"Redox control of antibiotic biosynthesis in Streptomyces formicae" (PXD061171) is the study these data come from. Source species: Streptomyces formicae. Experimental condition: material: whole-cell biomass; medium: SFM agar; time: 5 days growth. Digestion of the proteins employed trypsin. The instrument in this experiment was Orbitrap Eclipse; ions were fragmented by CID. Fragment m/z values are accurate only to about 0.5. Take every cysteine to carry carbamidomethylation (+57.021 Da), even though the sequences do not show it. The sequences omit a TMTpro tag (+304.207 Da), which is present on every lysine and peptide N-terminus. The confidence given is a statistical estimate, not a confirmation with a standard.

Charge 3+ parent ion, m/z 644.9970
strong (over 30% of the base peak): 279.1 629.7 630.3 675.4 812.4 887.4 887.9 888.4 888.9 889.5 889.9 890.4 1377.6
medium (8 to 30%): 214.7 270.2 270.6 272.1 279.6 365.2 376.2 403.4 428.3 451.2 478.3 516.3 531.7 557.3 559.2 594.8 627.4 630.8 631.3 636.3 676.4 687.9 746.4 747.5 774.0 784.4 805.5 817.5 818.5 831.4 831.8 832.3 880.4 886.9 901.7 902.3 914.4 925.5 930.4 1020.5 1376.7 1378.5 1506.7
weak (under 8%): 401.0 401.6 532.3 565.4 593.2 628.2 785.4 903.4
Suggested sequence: AALDAAWEEDERPR
Conf.: firm, 99%
Chemical formula: C77[13C]7H130N22[15N]2O28; Calculated monoisotopic mass: 1931.9662 Da; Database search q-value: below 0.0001; Source protein: SWF/SNF family helicase (KY5_0551, A0A291Q1G8); Protein positions: 368-381; Species: Streptomyces formicae; Precursor neutral mass: 1931.969 Da; Order not fixed by the main ion series: A2-D4, E9-D10
Annotation: 214.7 = y3^2+ | 272.1 = y2 | 279.1 = y4^2+ | 376.2 = b1 | 401.6 = y6^2+ | 428.3 = y3 | 532.3 = a3 | 557.3 = y4 | 559.2 = y8^2+ | 594.8 = y9^2+ | 630.3 = y10^2+ | 675.4 = b4 | 676.4 = b4 isotope | 746.4 = b5 | 784.4 = y6-NH3 | 817.5 = b6 | 818.5 = b6 isotope | 831.8 = b12^2+ | 880.4 = b13^2+ | 930.4 = y7 | 1376.7 = b10